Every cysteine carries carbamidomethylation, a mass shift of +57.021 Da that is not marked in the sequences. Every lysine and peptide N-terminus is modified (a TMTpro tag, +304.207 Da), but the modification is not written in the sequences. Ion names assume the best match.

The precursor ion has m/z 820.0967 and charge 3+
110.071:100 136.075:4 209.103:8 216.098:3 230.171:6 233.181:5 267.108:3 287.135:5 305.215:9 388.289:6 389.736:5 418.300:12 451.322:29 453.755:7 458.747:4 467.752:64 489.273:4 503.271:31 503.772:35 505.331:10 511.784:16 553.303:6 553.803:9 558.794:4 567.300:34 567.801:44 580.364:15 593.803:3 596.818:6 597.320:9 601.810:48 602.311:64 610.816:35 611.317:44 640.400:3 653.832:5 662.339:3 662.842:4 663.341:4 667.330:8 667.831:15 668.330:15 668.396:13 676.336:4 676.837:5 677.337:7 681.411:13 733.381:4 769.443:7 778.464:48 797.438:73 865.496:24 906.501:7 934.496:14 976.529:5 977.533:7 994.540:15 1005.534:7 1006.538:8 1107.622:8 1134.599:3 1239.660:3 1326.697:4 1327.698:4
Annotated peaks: y1 +K 451.322 | y2 +E 580.364 | y3 +T 681.411 | y4 +P 778.464 | y4^2 389.736 | y5 +S 865.496 | y6 +E 994.540 | y7 +I 1107.622 | b1 +L 418.300 | b2 +S 505.331 | b3 +Y 668.396 | b4 +E 797.438 | b5 +H 934.496 | b5^2 467.752 | b6 +A 1005.534 | b6^2 503.271 | b7^2 +Q 567.300 | b8^2 +S 610.816 | b9^2 +M 676.336 | y6-18 976.529 | y8-17^2 611.317 | b5-18^2 458.747 | b8-18^2 601.810 | b9-18^2 667.330 | a3 640.400 | a4 769.443 | a5 906.501 | a6 977.533 | int. HA 209.103 | int. QS 216.098 | int. EH 267.108 | int. AQS 287.135 | Imm-H 110.071 | Imm-Y 136.075 | whole tag 305.215 | b6^2 isotope 503.772 | b7^2 isotope 567.801 | b8-18^2 isotope 602.311 | b9^2 isotope 676.837 | b9^2 2nd isotope 677.337 | b6 isotope 1006.538
Likeliest peptide: LSYEHAQSMIESPTEK
Reliability: secure
Modified residues: only the fixed ones; Molecular formula: C95[13C]14H174N22[15N]4O35S; Monoisotopic mass: 2457.2707 Da; Intensity explained: 86%; Bond coverage: 15 of 15; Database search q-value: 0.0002; Taxon: Homo sapiens; Neutral mass: 2457.268 Da; Residues whose order the peaks leave open: none

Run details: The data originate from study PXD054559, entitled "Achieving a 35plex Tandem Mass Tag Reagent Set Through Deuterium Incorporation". The sample was obtained from Homo sapiens. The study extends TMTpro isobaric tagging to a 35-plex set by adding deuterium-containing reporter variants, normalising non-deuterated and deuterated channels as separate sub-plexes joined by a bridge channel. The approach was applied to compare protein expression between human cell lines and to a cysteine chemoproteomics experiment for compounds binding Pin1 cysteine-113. Recorded for this sample: material: cells. enzyme=trypsin. Fragmentation type: HCD.